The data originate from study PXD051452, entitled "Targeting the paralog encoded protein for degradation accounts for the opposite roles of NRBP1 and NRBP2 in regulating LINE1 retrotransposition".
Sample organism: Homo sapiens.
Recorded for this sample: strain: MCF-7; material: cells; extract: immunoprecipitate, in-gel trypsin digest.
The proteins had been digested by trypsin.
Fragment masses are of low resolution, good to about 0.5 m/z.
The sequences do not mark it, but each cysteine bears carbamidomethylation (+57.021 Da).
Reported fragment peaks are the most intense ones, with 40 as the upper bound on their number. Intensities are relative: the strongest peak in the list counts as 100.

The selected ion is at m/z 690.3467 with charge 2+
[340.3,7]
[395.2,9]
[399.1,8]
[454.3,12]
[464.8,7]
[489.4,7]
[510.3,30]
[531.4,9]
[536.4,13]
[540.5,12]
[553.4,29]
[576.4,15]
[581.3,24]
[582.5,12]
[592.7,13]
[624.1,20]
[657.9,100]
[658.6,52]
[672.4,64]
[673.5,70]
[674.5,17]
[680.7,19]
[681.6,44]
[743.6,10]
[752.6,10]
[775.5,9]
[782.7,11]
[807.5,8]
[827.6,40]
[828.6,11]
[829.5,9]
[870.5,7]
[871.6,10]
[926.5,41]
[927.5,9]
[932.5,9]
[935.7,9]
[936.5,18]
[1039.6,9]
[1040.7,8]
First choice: NPEIVFVADM(+15.99)TK (0.99)
Formula: C61H98N14O20S; Theoretical neutral mass: 1378.6803 Da; Explained intensity: 35%; Cleavages seen: 6 of 11; Protein match: Intermembrane lipid transfer protein VPS13A (VPS13A, Q96RL7); Species: Homo sapiens; Order not shown by the fragments: N1-E3, F6-V7, M10-K12
Peak annotations: 395.2 y3+, 454.3 b4+, 510.3 y4+, 536.4 b5-NH3+, 553.4 b5+, 581.3 y5+, 582.5 y5+ M+1, 681.6 p-H2O++, 827.6 y7+, 828.6 y7+ M+1, 870.5 b8+, 926.5 y8+, 927.5 y8+ M+1, 1039.6 y9+